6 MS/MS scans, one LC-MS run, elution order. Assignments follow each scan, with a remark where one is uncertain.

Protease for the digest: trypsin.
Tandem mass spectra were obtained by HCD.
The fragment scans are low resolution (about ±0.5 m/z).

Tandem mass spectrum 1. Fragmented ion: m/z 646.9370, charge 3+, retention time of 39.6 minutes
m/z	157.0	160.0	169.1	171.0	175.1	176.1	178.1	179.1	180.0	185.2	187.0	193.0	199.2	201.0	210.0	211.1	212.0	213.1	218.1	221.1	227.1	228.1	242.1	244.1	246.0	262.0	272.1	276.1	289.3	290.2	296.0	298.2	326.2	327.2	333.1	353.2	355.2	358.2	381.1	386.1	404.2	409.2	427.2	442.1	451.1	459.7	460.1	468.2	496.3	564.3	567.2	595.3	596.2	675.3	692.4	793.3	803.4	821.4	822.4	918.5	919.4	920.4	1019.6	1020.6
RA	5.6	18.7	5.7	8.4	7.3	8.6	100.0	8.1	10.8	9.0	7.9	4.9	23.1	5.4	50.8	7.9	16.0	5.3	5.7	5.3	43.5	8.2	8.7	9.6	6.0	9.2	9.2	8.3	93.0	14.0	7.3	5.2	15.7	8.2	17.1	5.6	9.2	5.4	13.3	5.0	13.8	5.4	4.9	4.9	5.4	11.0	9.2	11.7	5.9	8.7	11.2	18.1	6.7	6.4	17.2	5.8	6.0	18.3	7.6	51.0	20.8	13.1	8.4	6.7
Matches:
1) VDC[Carbamidomethyl]GYPEVTPEQC[Carbamidomethyl]N[Deamidated]NR (confidence 0.90)
2) VDC[Carbamidomethyl]GYPEVTPEQC[Carbamidomethyl]NN[Deamidated]R (confidence 0.10)
Too few site-determining ions to place the modification firmly.
Chemical formula: C78H119N23O31S2
Explained intensity: 35%
Order not fixed by the main ion series: V1-Y5, P6-V8, P10-Q12
Interpreted peaks (top candidate): 175.1 (y1), 289.3 (y2), 404.2 (y3), 564.3 (y4), 918.5 (y7), 459.7 (y7++), 1019.6 (y8), 595.3 (b5), 272.1 (y2-NH3), 187.0 (a2), 567.2 (a5), 692.4 (y5 or b6), 821.4 (y6 or b7), 596.2 (b5 13C), 919.4 (y7 13C), 1020.6 (y8 13C)

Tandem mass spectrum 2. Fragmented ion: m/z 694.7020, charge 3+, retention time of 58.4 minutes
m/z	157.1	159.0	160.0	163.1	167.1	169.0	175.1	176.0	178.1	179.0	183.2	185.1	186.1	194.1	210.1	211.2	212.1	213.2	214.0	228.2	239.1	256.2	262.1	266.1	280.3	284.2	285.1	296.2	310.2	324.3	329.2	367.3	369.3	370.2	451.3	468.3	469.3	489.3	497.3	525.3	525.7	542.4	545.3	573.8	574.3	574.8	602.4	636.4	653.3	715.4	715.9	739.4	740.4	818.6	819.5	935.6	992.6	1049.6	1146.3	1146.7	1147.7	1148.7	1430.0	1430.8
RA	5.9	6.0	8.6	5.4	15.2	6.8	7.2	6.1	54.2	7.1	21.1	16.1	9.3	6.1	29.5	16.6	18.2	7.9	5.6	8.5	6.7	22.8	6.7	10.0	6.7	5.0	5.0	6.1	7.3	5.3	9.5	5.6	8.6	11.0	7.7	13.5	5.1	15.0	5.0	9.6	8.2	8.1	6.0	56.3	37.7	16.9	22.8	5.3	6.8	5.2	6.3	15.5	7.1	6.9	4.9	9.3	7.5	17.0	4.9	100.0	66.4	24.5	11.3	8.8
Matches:
1) [Carbamidomethyl]-TPIVGQPSVPGGPVHLC[Carbamidomethyl]PGR (confidence 0.80)
Interpreted peaks: 175.1 (y1), 329.2 (y3), 489.3 (y4), 602.4 (y5), 739.4 (y6), 370.2 (y6++), 935.6 (y8), 992.6 (y9), 1049.6 (y10), 525.7 (y10++), 1146.7 (y11), 573.8 (y11++), 1430.0 (y14), 715.4 (y14++), 159.0 (b1), 256.2 (b2), 369.3 (b3), 653.3 (b6), 157.1 (y1-H2O), 636.4 (b6-NH3), 228.2 (a2), 468.3 (b4 or y8++), 740.4 (y6 13C), 1430.8 (y14 13C)

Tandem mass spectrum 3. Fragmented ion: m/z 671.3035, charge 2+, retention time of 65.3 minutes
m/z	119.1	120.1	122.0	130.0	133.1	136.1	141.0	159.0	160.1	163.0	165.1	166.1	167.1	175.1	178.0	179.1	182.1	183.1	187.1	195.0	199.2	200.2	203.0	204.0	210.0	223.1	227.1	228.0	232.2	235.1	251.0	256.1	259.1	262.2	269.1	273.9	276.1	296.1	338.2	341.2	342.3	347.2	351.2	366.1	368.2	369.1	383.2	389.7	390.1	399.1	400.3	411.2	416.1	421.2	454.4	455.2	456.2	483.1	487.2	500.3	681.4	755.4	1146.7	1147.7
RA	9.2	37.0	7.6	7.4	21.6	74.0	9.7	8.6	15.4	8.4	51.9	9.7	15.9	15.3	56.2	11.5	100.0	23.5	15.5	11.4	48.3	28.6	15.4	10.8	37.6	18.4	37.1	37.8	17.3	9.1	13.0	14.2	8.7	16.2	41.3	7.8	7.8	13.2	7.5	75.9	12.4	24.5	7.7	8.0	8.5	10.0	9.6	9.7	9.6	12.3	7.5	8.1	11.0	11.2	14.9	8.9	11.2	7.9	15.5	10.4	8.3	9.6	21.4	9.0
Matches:
1) LLNLDGTC[Carbamidomethyl]ADSY (confidence 0.99)
Chemical formula: C56H88N14O22S
Explained intensity: 34%
Order not fixed by the main ion series: D5-D10
Interpreted peaks: 182.1 (y1), 269.1 (y2), 227.1 (b2), 341.2 (b3), 454.4 (b4), 251.0 (y2-H2O), 366.1 (y3-H2O), 755.4 (y7-H2O), 199.2 (a2), 136.1 (immonium Y)

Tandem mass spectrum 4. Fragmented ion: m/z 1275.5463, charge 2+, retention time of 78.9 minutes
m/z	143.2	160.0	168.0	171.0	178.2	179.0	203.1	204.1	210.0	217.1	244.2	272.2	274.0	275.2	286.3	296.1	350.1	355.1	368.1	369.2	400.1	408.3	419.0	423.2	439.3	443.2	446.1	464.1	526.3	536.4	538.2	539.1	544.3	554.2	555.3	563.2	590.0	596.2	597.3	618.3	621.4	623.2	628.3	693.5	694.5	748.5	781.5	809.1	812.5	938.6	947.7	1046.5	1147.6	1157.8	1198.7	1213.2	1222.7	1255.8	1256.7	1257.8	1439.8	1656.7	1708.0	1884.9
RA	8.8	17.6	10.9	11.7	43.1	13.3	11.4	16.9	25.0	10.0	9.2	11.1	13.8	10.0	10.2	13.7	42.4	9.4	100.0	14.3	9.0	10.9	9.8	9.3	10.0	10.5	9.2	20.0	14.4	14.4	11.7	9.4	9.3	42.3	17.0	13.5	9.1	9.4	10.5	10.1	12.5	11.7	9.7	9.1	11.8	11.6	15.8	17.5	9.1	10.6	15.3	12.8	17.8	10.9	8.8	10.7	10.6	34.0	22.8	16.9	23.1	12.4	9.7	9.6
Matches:
1) DDHWIIDTDYETYAVQYSC[Carbamidomethyl]R (confidence 0.85)
Chemical formula: C112H156N28O39S
Explained intensity: 32%
Order not fixed by the main ion series: D1-H3, I5-D9, Y10-E11, Y13-A14, V15-R20
Interpreted peaks: 812.5 (y6), 1046.5 (y8), 1147.6 (y9), 1439.8 (y11), 368.1 (b3), 554.2 (b4), 350.1 (b3-H2O), 536.4 (b4-H2O), 203.1 (a2), 526.3 (a4), 369.2 (b3 13C), 555.3 (b4 13C)

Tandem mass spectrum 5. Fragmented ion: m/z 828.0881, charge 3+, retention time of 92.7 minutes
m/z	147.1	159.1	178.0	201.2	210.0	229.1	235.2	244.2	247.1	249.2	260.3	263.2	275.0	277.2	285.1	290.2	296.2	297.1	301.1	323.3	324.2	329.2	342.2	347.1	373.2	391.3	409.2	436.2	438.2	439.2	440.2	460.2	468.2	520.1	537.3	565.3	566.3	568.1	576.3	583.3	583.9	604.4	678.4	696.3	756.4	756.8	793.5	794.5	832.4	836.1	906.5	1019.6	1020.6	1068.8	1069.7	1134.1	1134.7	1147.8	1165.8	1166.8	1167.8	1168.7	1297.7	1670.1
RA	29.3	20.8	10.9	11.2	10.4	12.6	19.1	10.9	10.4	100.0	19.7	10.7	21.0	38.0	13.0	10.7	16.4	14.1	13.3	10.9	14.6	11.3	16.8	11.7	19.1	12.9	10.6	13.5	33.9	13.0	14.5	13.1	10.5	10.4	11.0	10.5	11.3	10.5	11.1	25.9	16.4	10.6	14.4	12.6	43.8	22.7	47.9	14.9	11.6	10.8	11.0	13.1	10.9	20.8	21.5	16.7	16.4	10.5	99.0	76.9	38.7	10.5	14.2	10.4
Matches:
1) YLNC[Carbamidomethyl]YVYGFHPPQIEIDLLK (confidence 0.99)
Chemical formula: C118H172N26O31S
Explained intensity: 41%
Order not fixed by the main ion series: Y1-L2, C4-V6, Y7-H10, Q13-E15, I16-L18
Interpreted peaks: 147.1 (y1), 260.3 (y2), 301.1 (y5++), 1068.8 (y9), 1165.8 (y10), 1670.1 (y14), 277.2 (b2), 391.3 (b3), 756.4 (b12++), 696.3 (b5-H2O), 249.2 (a2), 373.2 (y3 or b3-H2O), 583.3 (y10++ or y5-H2O), 1166.8 (y10 13C)

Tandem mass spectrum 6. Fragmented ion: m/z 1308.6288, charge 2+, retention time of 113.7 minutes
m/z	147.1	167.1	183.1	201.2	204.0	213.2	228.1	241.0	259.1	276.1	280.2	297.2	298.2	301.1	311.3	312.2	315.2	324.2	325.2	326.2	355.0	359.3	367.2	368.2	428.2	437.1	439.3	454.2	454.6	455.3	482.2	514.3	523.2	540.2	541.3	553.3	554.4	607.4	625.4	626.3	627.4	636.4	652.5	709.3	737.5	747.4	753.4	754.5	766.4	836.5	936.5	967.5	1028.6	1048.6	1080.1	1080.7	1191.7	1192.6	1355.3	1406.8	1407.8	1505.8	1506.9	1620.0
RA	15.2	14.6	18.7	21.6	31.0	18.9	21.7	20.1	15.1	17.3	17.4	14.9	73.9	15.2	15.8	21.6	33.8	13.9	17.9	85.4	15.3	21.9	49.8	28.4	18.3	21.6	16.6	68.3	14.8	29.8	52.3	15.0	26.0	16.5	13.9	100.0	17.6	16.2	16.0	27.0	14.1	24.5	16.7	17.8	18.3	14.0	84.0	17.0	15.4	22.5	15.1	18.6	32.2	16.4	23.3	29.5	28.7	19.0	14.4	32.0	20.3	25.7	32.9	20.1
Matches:
1) QAEEPN[Deamidated]LQSLVSQYFQTVADYGK (confidence 0.55)
2) Q[Deamidated]AEEPNLQSLVSQYFQTVADYGK (confidence 0.25)
3) QAEEPNLQSLVSQ[Deamidated]YFQTVADYGK (confidence 0.10)
4) QAEEPNLQ[Deamidated]SLVSQYFQTVADYGK (confidence 0.05)
Too few site-determining ions to place the modification firmly.
Interpreted peaks (top candidate): 147.1 (y1), 204.0 (y2), 367.2 (y3), 482.2 (y4), 553.3 (y5), 652.5 (y6), 753.4 (y7), 1028.6 (y9), 1191.7 (y10), 1406.8 (y12), 1505.8 (y13), 1080.1 (y19++), 183.1 (b2-NH3), 311.3 (b3-H2O), 312.2 (b3-NH3), 766.4 (b7-NH3), 301.1 (a3), 554.4 (y5 13C), 754.5 (y7 13C)